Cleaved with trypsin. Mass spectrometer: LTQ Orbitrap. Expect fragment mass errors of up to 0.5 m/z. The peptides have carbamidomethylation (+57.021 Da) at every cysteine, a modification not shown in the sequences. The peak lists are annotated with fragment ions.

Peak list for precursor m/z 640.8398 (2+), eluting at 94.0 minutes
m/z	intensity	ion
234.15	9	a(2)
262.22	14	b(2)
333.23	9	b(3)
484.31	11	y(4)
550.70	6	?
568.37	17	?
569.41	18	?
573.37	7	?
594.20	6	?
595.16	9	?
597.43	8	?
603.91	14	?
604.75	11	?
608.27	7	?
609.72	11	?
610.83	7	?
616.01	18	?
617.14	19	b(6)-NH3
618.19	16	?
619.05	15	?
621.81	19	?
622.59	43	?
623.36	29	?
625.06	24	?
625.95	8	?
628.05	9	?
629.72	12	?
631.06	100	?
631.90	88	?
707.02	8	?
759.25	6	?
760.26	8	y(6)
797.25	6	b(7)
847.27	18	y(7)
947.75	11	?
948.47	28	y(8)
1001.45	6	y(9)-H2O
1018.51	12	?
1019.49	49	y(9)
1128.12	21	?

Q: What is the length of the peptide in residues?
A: It has 11 residues.

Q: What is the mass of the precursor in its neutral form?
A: 1279.665 Da, where the mass equals 2 times (m/z − 1.00728).

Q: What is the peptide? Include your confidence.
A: {"NFATSLYSMIK[Label:13C(6)]": "99%"}

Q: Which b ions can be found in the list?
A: b2, b3 and b7.

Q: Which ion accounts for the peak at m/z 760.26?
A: At m/z 760.26: y(6), corresponding to the last 6 residues (LYSMIK), charge 1+.

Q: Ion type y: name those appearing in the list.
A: y4, y6, y7, y8 and y9.